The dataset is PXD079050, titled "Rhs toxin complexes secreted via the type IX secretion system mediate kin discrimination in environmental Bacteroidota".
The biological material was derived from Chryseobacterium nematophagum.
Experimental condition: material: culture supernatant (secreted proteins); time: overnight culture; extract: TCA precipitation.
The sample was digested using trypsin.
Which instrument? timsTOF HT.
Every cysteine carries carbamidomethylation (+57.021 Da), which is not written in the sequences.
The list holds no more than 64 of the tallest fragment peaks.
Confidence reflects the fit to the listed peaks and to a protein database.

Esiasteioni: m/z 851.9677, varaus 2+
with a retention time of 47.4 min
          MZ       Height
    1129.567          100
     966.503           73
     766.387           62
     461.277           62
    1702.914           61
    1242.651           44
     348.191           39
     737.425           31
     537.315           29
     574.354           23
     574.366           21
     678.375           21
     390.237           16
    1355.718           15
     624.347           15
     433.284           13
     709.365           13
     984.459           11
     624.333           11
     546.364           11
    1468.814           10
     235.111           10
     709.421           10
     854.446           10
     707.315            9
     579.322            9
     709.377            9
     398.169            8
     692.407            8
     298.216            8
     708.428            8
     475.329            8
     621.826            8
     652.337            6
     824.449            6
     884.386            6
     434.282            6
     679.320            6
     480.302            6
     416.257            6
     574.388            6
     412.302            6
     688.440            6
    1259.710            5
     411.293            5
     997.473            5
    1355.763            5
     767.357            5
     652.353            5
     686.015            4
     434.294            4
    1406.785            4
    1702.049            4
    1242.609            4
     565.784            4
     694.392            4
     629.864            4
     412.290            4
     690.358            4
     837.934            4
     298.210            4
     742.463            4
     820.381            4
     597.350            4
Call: YAILLYLSGGDGPHVK (confident, 99%)
Mods: none | Monoisotopic mass: 1701.9090 Da | Precursor error: +6.9 ppm | Bond coverage: 10 of 15 | Observed mass: 1701.921 Da | Order not fixed by the main ion series: Y1-A2, L7-S8, P13-K16
Identified fragments: 235.111 = b2, 298.216 = internal AIL, 348.191 = b3, 390.237 = internal LLY, 433.284 = a4, 461.277 = b4, 480.302 = y4, 537.315 = y5, 546.364 = a5, 574.366 = b5, 621.826 = y12^2, 652.337 = y6, 678.375 = y13^2, 709.365 = y7, 737.425 = b6, 766.387 = y8, 966.503 = y10, 1129.567 = y11, 1242.651 = y12, 1355.718 = y13, 1468.814 = y14, 1702.914 = prec